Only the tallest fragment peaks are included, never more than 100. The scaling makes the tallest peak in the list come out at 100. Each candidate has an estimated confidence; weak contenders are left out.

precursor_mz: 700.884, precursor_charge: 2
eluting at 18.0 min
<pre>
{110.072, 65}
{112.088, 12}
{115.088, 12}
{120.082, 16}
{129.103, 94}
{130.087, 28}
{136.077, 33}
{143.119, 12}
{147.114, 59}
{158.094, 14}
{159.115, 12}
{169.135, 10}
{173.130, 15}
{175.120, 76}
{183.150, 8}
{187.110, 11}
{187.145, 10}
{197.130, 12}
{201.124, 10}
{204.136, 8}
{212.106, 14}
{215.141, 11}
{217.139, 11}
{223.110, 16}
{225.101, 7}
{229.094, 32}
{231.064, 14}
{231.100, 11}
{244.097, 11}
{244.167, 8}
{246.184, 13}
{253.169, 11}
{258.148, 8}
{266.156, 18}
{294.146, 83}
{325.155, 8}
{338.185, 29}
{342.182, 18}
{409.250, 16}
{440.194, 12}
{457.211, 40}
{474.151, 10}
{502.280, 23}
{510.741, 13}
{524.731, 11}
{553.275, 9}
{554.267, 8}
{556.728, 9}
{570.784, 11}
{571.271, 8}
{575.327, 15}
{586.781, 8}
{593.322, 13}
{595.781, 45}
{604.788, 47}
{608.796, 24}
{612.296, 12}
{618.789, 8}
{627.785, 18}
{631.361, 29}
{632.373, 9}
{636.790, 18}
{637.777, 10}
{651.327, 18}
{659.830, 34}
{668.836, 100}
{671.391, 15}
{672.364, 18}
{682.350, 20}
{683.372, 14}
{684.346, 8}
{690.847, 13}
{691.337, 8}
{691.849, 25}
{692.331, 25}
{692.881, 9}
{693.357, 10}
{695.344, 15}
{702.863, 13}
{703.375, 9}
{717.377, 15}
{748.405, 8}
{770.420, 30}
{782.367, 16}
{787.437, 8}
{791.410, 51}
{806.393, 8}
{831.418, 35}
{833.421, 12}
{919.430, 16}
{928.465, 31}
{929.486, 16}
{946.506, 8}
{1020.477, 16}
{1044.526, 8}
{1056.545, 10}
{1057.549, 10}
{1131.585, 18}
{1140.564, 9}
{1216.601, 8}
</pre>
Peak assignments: [(175.120, "y1"), (631.361, "y5"), (833.421, "y7"), (946.506, "y8"), (1131.585, "y10"), (770.420, "b7"), (158.094, "y1-NH3"), (929.486, "y8-NH3"), (1056.545, "y9-H2O"), (1057.549, "y9-NH3"), (253.169, "b2-NH3"), (112.088, "imm. R-NH3")]
Interpretation: LRGQISDQLQSR
Estimated probability: 0.90
Not ruled out: n/a
Mods: none; Theoretical neutral mass: 1399.7532 Da; Explained intensity: 13%; Cleavages seen: 5 of 11

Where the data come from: Protease: trypsin. Fragmentation mode: HCD.